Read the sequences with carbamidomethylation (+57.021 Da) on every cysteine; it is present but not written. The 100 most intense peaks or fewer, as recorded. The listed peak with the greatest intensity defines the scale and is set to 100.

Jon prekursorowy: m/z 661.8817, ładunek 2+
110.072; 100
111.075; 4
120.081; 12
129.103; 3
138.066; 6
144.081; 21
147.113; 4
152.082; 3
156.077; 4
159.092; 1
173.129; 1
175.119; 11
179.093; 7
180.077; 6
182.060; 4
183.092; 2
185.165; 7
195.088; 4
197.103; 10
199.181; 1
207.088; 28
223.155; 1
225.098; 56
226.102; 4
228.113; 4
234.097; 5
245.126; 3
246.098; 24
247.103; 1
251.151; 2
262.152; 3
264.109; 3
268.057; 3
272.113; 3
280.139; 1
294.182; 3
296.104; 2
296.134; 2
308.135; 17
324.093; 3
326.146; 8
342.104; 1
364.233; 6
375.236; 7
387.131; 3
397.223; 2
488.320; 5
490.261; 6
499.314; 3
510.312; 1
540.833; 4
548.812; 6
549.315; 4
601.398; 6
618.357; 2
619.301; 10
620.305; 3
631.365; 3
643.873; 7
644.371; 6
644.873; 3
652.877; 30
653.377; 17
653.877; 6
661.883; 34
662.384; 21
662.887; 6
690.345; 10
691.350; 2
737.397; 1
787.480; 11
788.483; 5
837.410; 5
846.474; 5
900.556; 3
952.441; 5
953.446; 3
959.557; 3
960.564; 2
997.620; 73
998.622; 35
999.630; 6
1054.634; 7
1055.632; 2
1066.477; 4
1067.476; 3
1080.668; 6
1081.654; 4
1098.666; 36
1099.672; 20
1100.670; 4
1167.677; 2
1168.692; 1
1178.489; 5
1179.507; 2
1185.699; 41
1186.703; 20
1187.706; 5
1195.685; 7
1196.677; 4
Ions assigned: 175.12 (y1 +R), 262.15 (y2 +S), 375.24 (y3 +L), 488.32 (y4 +L), 601.40 (y5 +L), 787.48 (y6 +W), 997.62 (y8 +PL), 499.31 (y8++), 1098.67 (y9 +T), 1185.70 (y10 +S), 225.10 (b2 +HS), 326.15 (b3 +T), 245.13 (y2-NH3), 540.83 (y9-H2O++), 207.09 (b2-H2O), 308.14 (b3-H2O), 197.10 (a2), 652.88 (precursor-H2O++), 661.88 (precursor++), 397.22 (internal PLW), 110.07 (imm. H), 159.09 (imm. W), 111.08 (imm. H isotope), 226.10 (b2 isotope), 653.38 (precursor-H2O++ isotope), 653.88 (precursor-H2O++ 2nd isotope), 662.38 (precursor++ isotope), 662.89 (precursor++ 2nd isotope), 788.48 (y6 isotope), 998.62 (y8 isotope), 999.63 (y8 2nd isotope), 1099.67 (y9 isotope), 1100.67 (y9 2nd isotope), 1186.70 (y10 isotope), 1187.71 (y10 2nd isotope)
Candidate peptides:
#1 HSTPLWLLLSR: 0.99
Monoisotopic mass: 1321.7507 Da; Matched intensity: 69%; From protein: Pre-mRNA-processing factor 6 (PRPF6, O94906); Residues: 741-751; Observed mass: 1321.749 Da; Stretches of unproven order: P4-L5

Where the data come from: The sample was obtained from Homo sapiens. Sample details: run type: fraction series; strain: MHCC97H; material: cells; health: hepatocellular carcinoma; method: Q Exactive, data-dependent LC-MS/MS; fraction: fraction 23. Fragment ions were generated by HCD.